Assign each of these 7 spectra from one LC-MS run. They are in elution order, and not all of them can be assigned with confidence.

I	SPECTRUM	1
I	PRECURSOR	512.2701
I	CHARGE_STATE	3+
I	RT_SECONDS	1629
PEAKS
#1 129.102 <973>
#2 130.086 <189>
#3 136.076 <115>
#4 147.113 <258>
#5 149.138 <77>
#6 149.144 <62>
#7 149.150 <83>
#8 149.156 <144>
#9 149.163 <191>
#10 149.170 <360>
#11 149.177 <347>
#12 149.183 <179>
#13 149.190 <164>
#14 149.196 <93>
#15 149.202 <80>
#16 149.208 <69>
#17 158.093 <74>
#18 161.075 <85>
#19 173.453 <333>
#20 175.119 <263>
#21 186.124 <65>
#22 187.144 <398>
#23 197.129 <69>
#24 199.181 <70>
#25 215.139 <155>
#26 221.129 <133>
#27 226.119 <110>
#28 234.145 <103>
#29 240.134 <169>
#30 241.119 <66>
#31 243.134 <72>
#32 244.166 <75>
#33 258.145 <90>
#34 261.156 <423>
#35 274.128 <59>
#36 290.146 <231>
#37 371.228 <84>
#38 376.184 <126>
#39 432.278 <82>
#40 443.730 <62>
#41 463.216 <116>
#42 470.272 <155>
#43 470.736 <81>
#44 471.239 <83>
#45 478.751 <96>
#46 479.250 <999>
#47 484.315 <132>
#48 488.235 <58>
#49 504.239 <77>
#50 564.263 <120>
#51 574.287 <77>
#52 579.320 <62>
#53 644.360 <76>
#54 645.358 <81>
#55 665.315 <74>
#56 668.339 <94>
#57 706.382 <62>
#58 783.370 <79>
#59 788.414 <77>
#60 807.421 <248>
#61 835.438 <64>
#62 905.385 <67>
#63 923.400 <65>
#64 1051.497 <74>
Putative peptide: KEIIKEETTSN[Deamidated]NK
Confidence: probable
Peak annotations: 147.113 [y1+], 261.156 [y2+], 376.184 [y3+], 463.216 [y4+], 564.263 [y5+], 665.315 [y6+], 923.400 [y8+], 1051.497 [y9+], 258.145 [b2+], 371.228 [b3+], 484.315 [b4+], 129.102 [y1-H2O+], 130.086 [y1-NH3+], 905.385 [y8-H2O+], 574.287 [y10-NH3++], 240.134 [b2-H2O+], 241.119 [b2-NH3+], 234.145 [b4-NH3++], 488.235 [internal-KEET]

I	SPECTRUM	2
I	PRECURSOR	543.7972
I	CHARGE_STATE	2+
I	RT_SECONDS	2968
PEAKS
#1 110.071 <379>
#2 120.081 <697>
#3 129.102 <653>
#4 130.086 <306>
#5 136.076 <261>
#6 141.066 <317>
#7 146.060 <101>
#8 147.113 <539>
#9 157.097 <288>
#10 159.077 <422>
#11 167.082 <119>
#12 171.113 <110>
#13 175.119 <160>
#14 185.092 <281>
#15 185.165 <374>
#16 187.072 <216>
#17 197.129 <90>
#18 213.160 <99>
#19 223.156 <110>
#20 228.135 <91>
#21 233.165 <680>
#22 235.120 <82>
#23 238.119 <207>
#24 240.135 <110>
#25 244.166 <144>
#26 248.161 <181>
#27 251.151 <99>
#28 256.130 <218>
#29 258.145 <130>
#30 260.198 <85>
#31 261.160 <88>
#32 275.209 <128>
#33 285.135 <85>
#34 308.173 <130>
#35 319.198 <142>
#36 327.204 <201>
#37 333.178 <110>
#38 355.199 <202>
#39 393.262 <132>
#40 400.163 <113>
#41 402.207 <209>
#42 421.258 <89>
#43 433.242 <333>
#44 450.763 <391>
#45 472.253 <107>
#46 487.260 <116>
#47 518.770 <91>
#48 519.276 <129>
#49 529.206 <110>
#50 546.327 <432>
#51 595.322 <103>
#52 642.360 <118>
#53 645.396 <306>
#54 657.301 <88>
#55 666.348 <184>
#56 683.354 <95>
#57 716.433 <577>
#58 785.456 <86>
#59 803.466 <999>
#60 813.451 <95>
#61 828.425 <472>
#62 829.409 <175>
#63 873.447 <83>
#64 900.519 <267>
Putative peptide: GEPSAVLNATK
Confidence: probable
Peak annotations: 147.113 [y1+], 248.161 [y2+], 319.198 [y3+], 433.242 [y4+], 546.327 [y5+], 645.396 [y6+], 716.433 [y7+], 803.466 [y8+], 900.519 [y9+], 450.763 [y9++], 187.072 [b2+], 129.102 [y1-H2O+], 130.086 [y1-NH3+], 785.456 [y8-H2O+], 159.077 [a2+], 256.130 [a3+], 240.135 [internal-SAV-H2O], 258.145 [internal-SAV], 327.204 [internal-VLN], 355.199 [internal-PSAV]

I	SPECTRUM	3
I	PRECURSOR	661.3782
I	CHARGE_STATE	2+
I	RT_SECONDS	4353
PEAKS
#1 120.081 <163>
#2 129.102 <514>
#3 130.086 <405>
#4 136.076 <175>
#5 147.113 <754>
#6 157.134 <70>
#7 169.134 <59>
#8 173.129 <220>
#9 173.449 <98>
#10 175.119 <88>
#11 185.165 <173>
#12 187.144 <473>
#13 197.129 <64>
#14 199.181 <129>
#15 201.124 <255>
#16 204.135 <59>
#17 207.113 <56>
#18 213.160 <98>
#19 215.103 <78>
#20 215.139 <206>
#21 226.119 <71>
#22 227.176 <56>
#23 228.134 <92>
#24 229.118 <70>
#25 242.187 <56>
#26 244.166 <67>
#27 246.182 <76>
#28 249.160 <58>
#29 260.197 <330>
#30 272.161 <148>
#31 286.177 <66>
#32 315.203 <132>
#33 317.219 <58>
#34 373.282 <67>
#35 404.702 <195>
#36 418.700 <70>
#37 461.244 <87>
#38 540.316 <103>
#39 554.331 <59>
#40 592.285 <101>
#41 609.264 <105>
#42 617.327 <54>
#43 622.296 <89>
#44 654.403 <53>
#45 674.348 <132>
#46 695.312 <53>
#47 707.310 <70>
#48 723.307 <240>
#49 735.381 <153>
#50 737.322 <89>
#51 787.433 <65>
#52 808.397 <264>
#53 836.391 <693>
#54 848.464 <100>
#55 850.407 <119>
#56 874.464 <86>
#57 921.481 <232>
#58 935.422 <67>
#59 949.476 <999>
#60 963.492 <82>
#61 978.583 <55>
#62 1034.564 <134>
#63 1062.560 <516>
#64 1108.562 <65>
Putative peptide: VDAEH[Carbamidomethyl]NLLLIK
Confidence: likely
Peak annotations: 147.113 [y1+], 260.197 [y2+], 373.282 [y3+], 554.331 [y9++], 215.103 [b2+], 609.264 [b5+], 723.307 [b6+], 836.391 [b7+], 418.700 [b7++], 949.476 [b8+], 1062.560 [b9+], 129.102 [y1-H2O+], 130.086 [y1-NH3+], 242.187 [y2-H2O+], 695.312 [a6+], 808.397 [a7+], 921.481 [a8+], 1034.564 [a9+], 199.181 [internal-LL-CO], 227.176 [internal-LL], 228.134 [internal-NL]

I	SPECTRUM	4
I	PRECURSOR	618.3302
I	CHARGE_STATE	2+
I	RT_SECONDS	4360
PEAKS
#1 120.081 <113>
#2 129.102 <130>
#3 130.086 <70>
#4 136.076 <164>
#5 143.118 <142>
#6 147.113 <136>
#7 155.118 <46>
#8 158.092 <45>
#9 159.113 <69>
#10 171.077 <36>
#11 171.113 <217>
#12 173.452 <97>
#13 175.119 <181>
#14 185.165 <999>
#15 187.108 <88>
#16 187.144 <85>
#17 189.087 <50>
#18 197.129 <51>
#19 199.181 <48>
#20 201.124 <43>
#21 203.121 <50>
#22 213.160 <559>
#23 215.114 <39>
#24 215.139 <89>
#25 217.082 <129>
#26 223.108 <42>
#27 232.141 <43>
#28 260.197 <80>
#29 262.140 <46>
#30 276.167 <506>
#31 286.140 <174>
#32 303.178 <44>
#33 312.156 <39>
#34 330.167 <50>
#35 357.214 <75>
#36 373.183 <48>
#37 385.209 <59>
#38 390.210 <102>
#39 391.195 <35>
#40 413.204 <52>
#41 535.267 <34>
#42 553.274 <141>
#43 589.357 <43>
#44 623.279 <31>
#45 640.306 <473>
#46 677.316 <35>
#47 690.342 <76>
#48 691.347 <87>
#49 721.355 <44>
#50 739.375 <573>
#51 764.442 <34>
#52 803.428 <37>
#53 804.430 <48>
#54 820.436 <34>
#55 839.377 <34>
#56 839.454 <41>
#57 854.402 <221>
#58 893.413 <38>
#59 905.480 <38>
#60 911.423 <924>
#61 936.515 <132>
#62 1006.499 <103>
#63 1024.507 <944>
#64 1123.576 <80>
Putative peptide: VAEPSYSLELK
Confidence: probable
Peak annotations: 147.113 [y1+], 260.197 [y2+], 589.357 [y5+], 839.454 [y7+], 936.515 [y8+], 171.113 [b2+], 129.102 [y1-H2O+], 130.086 [y1-NH3+], 143.118 [a2+], 136.076 [Imm-Y]

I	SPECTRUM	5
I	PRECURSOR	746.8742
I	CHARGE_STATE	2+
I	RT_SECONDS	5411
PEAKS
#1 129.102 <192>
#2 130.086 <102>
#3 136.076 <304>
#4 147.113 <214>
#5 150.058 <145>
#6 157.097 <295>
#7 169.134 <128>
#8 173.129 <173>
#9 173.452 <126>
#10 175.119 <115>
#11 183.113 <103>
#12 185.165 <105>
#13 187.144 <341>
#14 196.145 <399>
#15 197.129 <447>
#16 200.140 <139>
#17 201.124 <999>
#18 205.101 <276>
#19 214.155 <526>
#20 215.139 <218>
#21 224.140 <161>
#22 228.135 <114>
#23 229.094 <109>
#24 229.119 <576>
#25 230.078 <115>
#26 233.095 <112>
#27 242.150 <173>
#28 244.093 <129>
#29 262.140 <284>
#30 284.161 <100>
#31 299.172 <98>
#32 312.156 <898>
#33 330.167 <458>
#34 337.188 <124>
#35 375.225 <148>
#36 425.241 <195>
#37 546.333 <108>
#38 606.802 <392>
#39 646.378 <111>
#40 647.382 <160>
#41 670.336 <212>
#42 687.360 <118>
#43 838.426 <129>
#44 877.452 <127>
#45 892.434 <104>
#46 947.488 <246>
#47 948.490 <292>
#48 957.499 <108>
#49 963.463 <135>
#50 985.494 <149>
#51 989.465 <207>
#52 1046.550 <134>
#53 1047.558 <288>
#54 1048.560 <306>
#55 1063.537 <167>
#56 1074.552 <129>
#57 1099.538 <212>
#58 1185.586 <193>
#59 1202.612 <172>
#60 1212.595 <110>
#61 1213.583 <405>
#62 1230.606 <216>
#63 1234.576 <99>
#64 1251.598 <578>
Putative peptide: QLGMTRPAFGGNLM
Confidence: probable
Peak annotations: 150.058 [y1+], 1063.537 [y10+], 1251.598 [y12+], 242.150 [b2+], 299.172 [b3+], 687.360 [b6+], 1230.606 [b12+], 1234.576 [y12-NH3+], 224.140 [b2-H2O+], 670.336 [b6-NH3+], 838.426 [b8-NH3+], 985.494 [b9-NH3+], 1099.538 [b11-NH3+], 1212.595 [b12-H2O+], 1213.583 [b12-NH3+], 606.802 [b12-H2O++], 214.155 [a2+], 1202.612 [a12+], 229.094 [internal-GGN]

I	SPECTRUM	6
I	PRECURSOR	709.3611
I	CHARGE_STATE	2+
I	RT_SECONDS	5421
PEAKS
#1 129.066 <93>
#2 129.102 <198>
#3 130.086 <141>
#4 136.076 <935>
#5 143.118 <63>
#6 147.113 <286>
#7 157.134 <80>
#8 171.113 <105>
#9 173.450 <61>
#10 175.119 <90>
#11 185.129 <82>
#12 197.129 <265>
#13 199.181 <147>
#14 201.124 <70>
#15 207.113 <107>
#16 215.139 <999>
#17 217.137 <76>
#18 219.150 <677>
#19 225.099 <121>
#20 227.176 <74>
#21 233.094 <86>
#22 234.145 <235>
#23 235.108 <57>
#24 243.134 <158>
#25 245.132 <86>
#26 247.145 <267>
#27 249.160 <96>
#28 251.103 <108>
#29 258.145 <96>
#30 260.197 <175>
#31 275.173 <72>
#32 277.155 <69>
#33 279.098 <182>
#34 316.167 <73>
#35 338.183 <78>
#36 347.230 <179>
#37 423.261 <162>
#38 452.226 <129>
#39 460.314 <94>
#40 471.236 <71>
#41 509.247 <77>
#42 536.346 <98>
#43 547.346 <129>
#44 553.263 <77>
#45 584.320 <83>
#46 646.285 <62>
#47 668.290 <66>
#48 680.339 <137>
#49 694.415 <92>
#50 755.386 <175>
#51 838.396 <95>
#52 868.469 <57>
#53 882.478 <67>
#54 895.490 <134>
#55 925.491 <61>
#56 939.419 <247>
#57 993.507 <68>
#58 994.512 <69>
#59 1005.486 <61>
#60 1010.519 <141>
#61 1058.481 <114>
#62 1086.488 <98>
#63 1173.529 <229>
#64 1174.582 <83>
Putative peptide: EIYDSNFSLLSK as its M+2 isotope
Confidence: confident
Peak annotations: 147.113 [y1+], 234.145 [y2+], 347.230 [y3+], 460.314 [y4+], 547.346 [y5+], 694.415 [y6+], 895.490 [y8+], 1010.519 [y9+], 243.134 [b2+], 129.102 [y1-H2O+], 130.086 [y1-NH3+], 215.139 [a2+], 136.076 [Imm-Y]

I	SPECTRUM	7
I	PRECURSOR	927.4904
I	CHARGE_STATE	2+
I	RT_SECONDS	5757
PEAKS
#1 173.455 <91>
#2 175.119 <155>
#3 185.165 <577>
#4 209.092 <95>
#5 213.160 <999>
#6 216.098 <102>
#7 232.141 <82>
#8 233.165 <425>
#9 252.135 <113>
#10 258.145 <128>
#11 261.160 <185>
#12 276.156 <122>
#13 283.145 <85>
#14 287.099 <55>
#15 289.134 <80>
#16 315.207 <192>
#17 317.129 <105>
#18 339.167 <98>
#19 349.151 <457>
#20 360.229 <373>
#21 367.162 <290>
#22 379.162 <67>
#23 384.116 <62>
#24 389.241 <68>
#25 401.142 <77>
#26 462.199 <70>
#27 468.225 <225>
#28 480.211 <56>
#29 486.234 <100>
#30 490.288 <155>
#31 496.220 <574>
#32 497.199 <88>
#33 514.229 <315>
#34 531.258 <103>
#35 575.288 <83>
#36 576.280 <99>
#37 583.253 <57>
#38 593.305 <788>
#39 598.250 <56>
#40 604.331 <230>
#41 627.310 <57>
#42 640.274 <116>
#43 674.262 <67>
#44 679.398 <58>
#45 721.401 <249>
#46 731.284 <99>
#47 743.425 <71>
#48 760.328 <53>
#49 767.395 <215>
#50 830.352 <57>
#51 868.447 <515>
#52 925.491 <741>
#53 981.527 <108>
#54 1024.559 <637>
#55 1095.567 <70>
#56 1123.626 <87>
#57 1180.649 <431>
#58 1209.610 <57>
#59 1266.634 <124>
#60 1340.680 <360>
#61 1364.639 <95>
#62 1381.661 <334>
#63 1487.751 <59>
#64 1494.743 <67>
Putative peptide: VLFIN[Deamidated]GNNITYNTIEK
Confidence: probable
Peak annotations: 276.156 [y2+], 389.241 [y3+], 490.288 [y4+], 604.331 [y5+], 767.395 [y6+], 868.447 [y7+], 981.527 [y8+], 1095.567 [y9+], 1209.610 [y10+], 1266.634 [y11+], 1381.661 [y12+], 1494.743 [y13+], 213.160 [b2+], 360.229 [b3+], 258.145 [y2-H2O+], 1364.639 [y12-NH3+], 185.165 [a2+], 287.099 [internal-N[Deamidated]GN], 379.162 [internal-TYN], 401.142 [internal-N[Deamidated]GNN], 480.211 [internal-TYNT]

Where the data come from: Species of origin: Fusobacterium nucleatum subsp. nucleatum ATCC 23726. Sample details: strain: ATCC 23726; material: cells; genome: NZ_CP028109.1. enzyme=trypsin. MS2 spectra: HCD, acquired on Orbitrap Fusion.